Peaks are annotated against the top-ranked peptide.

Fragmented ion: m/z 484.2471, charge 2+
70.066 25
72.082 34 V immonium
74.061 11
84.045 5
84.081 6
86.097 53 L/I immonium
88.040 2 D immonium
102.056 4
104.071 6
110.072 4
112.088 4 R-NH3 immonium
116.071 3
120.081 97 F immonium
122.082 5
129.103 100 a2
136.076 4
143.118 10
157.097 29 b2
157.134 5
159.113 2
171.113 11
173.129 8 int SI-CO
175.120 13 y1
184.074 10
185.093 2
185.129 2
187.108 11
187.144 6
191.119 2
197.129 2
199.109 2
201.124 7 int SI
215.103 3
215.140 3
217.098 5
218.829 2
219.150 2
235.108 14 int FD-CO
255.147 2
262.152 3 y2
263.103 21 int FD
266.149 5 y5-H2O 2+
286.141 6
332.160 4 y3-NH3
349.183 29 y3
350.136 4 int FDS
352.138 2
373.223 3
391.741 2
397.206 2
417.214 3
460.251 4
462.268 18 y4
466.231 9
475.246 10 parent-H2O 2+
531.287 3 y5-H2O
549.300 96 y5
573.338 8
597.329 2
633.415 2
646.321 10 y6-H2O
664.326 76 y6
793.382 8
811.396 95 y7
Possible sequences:
#1 GVFDSISSR - very strong
Calculated monoisotopic mass: 966.4771 Da | Error: +2.7 ppm | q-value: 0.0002 | Protein's organism: Homo sapiens | Observed mass: 966.480 Da | Order taken from the database: G1-V2

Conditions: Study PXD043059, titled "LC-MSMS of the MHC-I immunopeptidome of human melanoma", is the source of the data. Species: Homo sapiens. There was no protease digestion in this experiment. Tandem mass spectra were obtained on orbitrap.